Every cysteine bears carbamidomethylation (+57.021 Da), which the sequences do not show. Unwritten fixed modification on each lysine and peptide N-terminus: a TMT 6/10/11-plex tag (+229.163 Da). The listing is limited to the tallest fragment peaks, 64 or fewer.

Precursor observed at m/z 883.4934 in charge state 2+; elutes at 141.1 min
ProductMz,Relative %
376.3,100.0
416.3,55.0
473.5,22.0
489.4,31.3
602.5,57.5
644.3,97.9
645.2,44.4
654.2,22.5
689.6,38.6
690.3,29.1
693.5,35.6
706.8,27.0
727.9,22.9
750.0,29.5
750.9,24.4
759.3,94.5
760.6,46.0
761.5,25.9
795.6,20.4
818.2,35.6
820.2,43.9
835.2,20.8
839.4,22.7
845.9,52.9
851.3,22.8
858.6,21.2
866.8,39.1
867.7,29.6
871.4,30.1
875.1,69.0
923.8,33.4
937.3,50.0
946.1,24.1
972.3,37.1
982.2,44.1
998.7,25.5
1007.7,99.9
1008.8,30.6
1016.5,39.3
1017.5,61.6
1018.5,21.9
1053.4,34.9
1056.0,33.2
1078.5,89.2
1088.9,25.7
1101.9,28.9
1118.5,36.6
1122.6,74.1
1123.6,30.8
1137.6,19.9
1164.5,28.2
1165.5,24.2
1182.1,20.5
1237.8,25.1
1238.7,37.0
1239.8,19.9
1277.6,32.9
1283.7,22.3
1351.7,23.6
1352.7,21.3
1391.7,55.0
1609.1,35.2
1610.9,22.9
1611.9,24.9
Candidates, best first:
* WIDDEEFLIK | almost certain
Formula: C78[13C]8H130N14[15N]2O23; Theoretical neutral mass: 1764.9704 Da; Error: +1.1 ppm; Intensity explained: 37%; Bonds covered: 8 of 9; Residues whose order the peaks leave open: none
Peak identities:
| m/z | ion |
|---|---|
| 376.3 | y1 |
| 416.3 | b1 |
| 489.4 | y2 |
| 602.5 | y3 |
| 644.3 | b3 |
| 645.2 | b3 13C |
| 759.3 | b4 |
| 1007.7 | y6 |
| 1008.8 | y6 13C |
| 1017.5 | b6 |
| 1018.5 | b6 13C |
| 1122.6 | y7 |
| 1123.6 | y7 13C |
| 1164.5 | b7 |
| 1165.5 | b7 13C |
| 1237.8 | y8 |
| 1277.6 | b8 |

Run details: Biological source: Homo sapiens. Reduction with DTT, chloroacetamide alkylation, trypsin digestion, C18 desalting, TMT10plex labeling, pooled, high-pH reversed-phase fractionation into 8 fractions; nano-LC C18 50 cm, Orbitrap Fusion, multinotch SPS-MS3 quantitation. enzyme=trypsin. Mass spectrometer: Orbitrap Fusion. Fragmentation method: CID. Fragment m/z values are accurate only to about 0.5.